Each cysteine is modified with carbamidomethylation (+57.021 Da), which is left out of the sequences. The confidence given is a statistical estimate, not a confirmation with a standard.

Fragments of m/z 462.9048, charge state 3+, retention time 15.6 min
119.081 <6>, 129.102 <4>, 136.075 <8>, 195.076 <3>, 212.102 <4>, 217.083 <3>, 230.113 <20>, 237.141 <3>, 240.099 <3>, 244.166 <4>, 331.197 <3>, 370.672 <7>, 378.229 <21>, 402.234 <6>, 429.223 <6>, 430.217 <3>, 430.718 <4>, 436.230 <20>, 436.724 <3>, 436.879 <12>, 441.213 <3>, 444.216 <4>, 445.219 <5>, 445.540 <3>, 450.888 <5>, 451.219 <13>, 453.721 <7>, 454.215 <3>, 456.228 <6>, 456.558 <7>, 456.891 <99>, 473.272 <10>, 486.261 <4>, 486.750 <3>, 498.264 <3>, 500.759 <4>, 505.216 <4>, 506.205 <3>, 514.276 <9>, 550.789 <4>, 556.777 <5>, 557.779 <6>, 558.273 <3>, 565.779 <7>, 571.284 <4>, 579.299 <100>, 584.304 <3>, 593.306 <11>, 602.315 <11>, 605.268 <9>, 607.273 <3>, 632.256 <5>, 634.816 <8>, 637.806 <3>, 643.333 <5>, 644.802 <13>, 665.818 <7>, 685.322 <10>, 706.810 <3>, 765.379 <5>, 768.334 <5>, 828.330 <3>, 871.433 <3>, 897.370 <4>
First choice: TQGTEDLKGPGQR
Confidence: 0.90
Not ruled out: none
Modified residues: none | Mass error: +1.9 ppm | Explained intensity: 32% | Cleavages seen: 5 of 12
Assigned peaks: 212.102 -> b_2-18, 230.113 -> b_2, 378.229 -> y_7^2, 429.223 -> y_12^3, 514.276 -> y_5, 550.789 -> y_10^2, 579.299 -> y_11^2, 632.256 -> b_6, 634.816 -> y_12-17^2, 643.333 -> y_12^2

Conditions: Experimental condition: run type: standard. The peptide ions were fragmented by HCD. Sample: chemically synthesised peptides.